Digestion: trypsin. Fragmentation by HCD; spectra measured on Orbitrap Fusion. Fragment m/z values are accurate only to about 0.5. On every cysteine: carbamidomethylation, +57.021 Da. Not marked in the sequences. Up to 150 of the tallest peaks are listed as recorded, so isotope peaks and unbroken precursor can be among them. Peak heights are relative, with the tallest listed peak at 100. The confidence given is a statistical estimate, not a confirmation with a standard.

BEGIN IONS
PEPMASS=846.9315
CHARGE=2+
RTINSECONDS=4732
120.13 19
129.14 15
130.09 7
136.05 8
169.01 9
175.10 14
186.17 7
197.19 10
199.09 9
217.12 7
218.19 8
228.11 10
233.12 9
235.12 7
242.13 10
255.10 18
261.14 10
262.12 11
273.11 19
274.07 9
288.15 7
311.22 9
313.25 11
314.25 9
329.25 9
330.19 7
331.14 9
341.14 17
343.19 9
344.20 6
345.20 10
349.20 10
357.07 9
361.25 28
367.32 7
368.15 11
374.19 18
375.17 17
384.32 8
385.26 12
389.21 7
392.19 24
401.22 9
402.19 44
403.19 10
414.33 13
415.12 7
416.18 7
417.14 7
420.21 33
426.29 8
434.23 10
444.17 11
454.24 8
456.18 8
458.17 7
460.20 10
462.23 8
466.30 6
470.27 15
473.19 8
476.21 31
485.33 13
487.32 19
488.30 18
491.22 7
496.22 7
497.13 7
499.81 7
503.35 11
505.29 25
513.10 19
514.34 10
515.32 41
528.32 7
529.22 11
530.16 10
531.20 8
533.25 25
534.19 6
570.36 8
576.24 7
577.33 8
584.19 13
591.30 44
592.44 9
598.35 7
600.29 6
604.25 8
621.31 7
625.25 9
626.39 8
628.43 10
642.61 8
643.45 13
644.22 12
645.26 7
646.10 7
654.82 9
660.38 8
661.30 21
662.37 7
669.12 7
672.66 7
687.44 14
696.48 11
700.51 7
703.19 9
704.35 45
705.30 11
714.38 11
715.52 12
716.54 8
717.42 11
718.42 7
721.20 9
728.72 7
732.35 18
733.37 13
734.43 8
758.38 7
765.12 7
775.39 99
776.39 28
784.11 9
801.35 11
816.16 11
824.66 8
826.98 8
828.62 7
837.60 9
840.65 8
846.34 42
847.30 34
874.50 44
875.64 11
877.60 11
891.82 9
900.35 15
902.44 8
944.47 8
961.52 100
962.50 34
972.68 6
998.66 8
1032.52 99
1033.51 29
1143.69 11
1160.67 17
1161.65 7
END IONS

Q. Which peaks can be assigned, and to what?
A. 175.10 (y1) | 262.12 (y2) | 361.25 (y3) | 476.21 (y4) | 591.30 (y5) | 704.35 (y6) | 775.39 (y7) | 874.50 (y8) | 961.52 (y9) | 1032.52 (y10) | 1160.67 (y11) | 129.14 (b2) | 186.17 (b3) | 273.11 (b4) | 420.21 (b5) | 533.25 (b6) | 661.30 (b7) | 732.35 (b8) | 343.19 (y3-H2O) | 458.17 (y4-H2O) | 758.38 (y7-NH3) | 944.47 (y9-NH3) | 255.10 (b4-H2O) | 402.19 (b5-H2O) | 515.32 (b6-H2O) | 714.38 (b8-H2O) | 801.35 (b9-H2O) | 392.19 (a5) | 505.29 (a6) | 120.13 (F immonium) | 403.19 (b5-H2O M+1) | 534.19 (b6 M+1) | 592.44 (y5 M+1) | 662.37 (b7 M+1) | 705.30 (y6 M+1) | 776.39 (y7 M+1) | 875.64 (y8 M+1) | 962.50 (y9 M+1) | 1033.51 (y10 M+1) | 1161.65 (y11 M+1)

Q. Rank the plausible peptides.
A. AGGSFLQASVALDDVSR
Reliability: 99%
Also possible: none close

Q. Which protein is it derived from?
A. Peptidase M16 (NS319_12950, A0A147HUT5, Sphingomonas sanguinis), residues 381 to 397; the same sequence is also encoded elsewhere (other genes: 3).

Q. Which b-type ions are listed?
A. b2, b3, b4, b5, b6, b7 and b8.

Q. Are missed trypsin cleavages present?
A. It has none.